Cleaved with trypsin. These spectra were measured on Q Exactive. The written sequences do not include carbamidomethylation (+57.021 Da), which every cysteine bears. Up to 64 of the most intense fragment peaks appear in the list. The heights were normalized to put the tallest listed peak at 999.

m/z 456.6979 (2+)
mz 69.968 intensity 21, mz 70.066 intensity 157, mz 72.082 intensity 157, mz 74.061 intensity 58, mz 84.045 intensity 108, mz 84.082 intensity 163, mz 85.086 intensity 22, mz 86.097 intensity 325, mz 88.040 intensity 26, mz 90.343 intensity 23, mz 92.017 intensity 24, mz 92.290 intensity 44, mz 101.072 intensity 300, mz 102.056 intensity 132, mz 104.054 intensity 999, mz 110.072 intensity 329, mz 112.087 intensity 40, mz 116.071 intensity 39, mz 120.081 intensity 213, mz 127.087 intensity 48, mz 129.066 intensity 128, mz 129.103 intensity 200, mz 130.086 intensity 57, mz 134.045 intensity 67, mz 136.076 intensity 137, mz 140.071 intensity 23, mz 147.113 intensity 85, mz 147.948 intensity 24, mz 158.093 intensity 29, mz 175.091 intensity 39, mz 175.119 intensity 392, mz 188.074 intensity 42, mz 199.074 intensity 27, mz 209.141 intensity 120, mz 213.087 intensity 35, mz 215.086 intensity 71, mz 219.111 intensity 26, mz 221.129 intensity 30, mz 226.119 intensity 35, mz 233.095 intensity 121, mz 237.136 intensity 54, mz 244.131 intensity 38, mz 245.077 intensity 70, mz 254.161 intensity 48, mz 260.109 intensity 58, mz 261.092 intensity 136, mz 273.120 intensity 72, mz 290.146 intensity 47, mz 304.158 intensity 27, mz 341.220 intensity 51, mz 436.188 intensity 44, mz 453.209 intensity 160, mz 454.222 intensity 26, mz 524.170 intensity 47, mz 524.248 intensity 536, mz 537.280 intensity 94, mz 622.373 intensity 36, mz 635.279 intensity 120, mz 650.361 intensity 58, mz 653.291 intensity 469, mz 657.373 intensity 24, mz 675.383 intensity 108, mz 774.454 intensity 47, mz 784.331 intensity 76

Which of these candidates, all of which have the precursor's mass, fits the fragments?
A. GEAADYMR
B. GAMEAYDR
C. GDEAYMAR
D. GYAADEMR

Select B (GAMEAYDR). Looking at matched b and y ions, we get 1 for A, 8 for B, 1 for C and 1 for D.

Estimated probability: 99%
Matched peaks:
mz,ion
175.119,y1
290.146,y2
453.209,y3
524.248,y4
653.291,y5
784.331,y6
129.066,b2
260.109,b3
158.093,y1-NH3
273.120,y2-NH3
436.188,y3-NH3
635.279,y5-H2O
101.072,a2
233.095,int. ME-CO
261.092,int. ME
84.045,Imm-E-H2O
88.040,Imm-D
102.056,Imm-E
104.054,Imm-M
112.087,Imm-R-NH3
136.076,Imm-Y